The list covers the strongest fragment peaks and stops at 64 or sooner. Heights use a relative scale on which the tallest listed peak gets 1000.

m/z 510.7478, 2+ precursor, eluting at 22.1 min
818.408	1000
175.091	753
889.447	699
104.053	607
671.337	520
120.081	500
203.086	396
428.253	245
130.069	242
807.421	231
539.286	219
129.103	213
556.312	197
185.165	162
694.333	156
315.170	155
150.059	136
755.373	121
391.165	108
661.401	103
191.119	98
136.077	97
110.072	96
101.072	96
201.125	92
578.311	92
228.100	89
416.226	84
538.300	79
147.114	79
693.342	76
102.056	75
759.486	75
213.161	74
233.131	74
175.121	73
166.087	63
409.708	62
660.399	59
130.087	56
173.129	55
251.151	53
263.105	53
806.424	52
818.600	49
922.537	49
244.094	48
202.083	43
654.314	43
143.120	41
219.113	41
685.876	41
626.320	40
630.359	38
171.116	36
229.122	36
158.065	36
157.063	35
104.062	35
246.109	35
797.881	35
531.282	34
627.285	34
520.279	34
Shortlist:
1. MAFDQIN[Ammonia-loss]AK 0.65
Ions assigned:
101.072 → imm(Q)
104.053 → imm(M)
120.081 → imm(F)
129.103 → y1-H2O+
130.087 → y1-NH3+
147.114 → y1+
175.091 → a2+
191.119 → internal-AF-CO
201.125 → y2-NH3+
203.086 → b2+
219.113 → internal-AF
244.094 → internal-DQ
263.105 → internal-FD
315.170 → y3+
391.165 → internal-FDQ
409.708 → y7++
428.253 → y4+
539.286 → y5-NH3+
556.312 → y5+
654.314 → y6-NH3+
671.337 → y6+
818.408 → y7+
889.447 → y8+

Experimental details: Biological source: Acididesulfobacillus acetoxydans. The sample: strain: DSM 29876; material: cells; medium: anoxic basal medium with glycerol and yeast extract; time: mid-exponential phase; treatment: nitrate as electron acceptor (20 mM nitrate). Proteolysis: trypsin. Acquisition: HCD on Orbitrap Exploris 480.